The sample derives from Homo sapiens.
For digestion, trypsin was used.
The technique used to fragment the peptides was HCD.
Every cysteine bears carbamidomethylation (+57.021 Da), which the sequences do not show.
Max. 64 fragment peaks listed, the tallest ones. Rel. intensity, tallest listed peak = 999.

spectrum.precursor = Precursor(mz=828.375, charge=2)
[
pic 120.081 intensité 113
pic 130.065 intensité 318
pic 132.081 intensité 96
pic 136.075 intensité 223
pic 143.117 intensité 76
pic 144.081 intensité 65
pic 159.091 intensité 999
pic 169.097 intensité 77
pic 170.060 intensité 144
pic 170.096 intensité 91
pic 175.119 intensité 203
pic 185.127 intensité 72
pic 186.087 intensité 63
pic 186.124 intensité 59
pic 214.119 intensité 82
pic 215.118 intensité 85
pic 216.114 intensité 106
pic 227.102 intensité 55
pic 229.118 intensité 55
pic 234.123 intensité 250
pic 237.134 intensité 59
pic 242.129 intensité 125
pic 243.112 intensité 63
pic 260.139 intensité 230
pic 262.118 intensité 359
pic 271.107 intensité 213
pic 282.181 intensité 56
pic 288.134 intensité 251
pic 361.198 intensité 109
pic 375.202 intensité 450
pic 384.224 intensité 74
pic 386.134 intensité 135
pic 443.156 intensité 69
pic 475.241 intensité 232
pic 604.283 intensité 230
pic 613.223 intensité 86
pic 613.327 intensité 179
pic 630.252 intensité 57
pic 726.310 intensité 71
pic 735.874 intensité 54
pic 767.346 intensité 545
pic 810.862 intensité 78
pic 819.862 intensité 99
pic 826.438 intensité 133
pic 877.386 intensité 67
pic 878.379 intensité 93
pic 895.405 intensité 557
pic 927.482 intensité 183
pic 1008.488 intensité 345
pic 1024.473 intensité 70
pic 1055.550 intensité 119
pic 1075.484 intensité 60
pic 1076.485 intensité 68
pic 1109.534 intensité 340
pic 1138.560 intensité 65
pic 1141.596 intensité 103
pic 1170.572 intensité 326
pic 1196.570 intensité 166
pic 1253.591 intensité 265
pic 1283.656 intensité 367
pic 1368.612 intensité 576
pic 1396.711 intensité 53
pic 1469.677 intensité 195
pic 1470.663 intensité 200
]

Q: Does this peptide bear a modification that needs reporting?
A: No reportable modification.

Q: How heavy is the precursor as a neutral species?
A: Mass (neutral) 1654.735 Da, computed as (m/z − 1.00728) × 2.

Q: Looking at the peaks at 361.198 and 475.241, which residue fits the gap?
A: With a residue mass of 114.043, asparagine (N) matches the gap of 114.043.

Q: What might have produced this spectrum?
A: WTDGSTLQYENWR
Estimated confidence: secure

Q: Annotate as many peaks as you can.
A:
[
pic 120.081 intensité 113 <?>
pic 130.065 intensité 318 <?>
pic 132.081 intensité 96 <?>
pic 136.075 intensité 223 <imm Y>
pic 143.117 intensité 76 <?>
pic 144.081 intensité 65 <?>
pic 159.091 intensité 999 <imm W>
pic 169.097 intensité 77 <?>
pic 170.060 intensité 144 <?>
pic 170.096 intensité 91 <?>
pic 175.119 intensité 203 <y1>
pic 185.127 intensité 72 <?>
pic 186.087 intensité 63 <?>
pic 186.124 intensité 59 <?>
pic 214.119 intensité 82 <?>
pic 215.118 intensité 85 <?>
pic 216.114 intensité 106 <?>
pic 227.102 intensité 55 <?>
pic 229.118 intensité 55 <?>
pic 234.123 intensité 250 <?>
pic 237.134 intensité 59 <?>
pic 242.129 intensité 125 <?>
pic 243.112 intensité 63 <?>
pic 260.139 intensité 230 <a2>
pic 262.118 intensité 359 <?>
pic 271.107 intensité 213 <?>
pic 282.181 intensité 56 <?>
pic 288.134 intensité 251 <b2>
pic 361.198 intensité 109 <y2>
pic 375.202 intensité 450 <?>
pic 384.224 intensité 74 <?>
pic 386.134 intensité 135 <?>
pic 443.156 intensité 69 <?>
pic 475.241 intensité 232 <y3>
pic 604.283 intensité 230 <y4>
pic 613.223 intensité 86 <?>
pic 613.327 intensité 179 <?>
pic 630.252 intensité 57 <b6-18>
pic 726.310 intensité 71 <?>
pic 735.874 intensité 54 <?>
pic 767.346 intensité 545 <y5>
pic 810.862 intensité 78 <?>
pic 819.862 intensité 99 <precursor-17^2>
pic 826.438 intensité 133 <?>
pic 877.386 intensité 67 <y6-18>
pic 878.379 intensité 93 <y6-17>
pic 895.405 intensité 557 <y6>
pic 927.482 intensité 183 <?>
pic 1008.488 intensité 345 <y7>
pic 1024.473 intensité 70 <?>
pic 1055.550 intensité 119 <?>
pic 1075.484 intensité 60 <?>
pic 1076.485 intensité 68 <?>
pic 1109.534 intensité 340 <y8>
pic 1138.560 intensité 65 <?>
pic 1141.596 intensité 103 <?>
pic 1170.572 intensité 326 <?>
pic 1196.570 intensité 166 <y9>
pic 1253.591 intensité 265 <y10>
pic 1283.656 intensité 367 <?>
pic 1368.612 intensité 576 <y11>
pic 1396.711 intensité 53 <?>
pic 1469.677 intensité 195 <?>
pic 1470.663 intensité 200 <?>
]

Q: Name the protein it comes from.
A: Versican core protein (VCAN, P13611), residues 3239 to 3251.

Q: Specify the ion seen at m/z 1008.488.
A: The signal at m/z 1008.488 is annotated y7: the last 7 residues (LQYENWR), charge 1+.